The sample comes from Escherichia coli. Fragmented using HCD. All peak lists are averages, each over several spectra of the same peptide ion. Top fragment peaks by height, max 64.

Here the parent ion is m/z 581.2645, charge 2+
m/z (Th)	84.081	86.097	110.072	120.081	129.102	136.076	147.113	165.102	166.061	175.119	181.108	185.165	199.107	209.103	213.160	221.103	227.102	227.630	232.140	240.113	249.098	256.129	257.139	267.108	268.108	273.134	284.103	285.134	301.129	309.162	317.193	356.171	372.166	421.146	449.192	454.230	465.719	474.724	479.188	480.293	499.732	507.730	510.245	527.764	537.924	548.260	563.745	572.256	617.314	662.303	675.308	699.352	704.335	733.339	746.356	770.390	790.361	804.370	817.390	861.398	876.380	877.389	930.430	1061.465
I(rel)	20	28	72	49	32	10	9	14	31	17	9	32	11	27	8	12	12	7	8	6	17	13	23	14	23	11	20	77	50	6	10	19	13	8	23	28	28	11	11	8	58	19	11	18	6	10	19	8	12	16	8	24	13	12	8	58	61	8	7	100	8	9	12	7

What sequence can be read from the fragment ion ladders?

With a charge of 2+, the precursor at m/z 581.2645 amounts to 1160.514 Da as a neutral molecule.

From a start of water plus a proton (19.018), the y ions read from the C-terminal end:
y1 175.119: +156.101 = R
y2 232.140: +57.021 = G
y4 449.192: +217.052 = a gap, perhaps C + N
y5 548.260: +99.068 = V
y6 662.303: +114.043 = N
y7 733.339: +71.036 = A
y8 790.361: +57.022 = G
y9 861.398: +71.037 = A
From the last y ion up to MH+: 300.12 = a gap, perhaps H + Y, or N + W

Starting from a proton (1.007), the b series reads from the N-terminus:
b2 301.129: +300.122 = a gap, perhaps H + Y, or N + W
b3 372.166: +71.037 = A

From these steps alone: <gap 300.122>AGANV<gap 217.052>GR.

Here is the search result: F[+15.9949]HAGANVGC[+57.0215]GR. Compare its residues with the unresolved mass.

F[+15.9949]H weighs 300.122, for the gap of 300.122.
GC[+57.0215] weighs 217.052, for the gap of 217.052.
The whole peptide comes to 1160.515 Da, against 1160.514 measured.

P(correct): 99%
Fragment annotation: 110.072 H immonium, 120.081 F immonium, 136.076 a1, 175.119 y1, 232.140 y2, 273.134 a2, 301.129 b2, 372.166 b3, 449.192 y4, 499.732 y10 2+, 548.260 y5, 572.256 prec-H2O 2+, 662.303 y6, 733.339 y7, 790.361 y8, 861.398 y9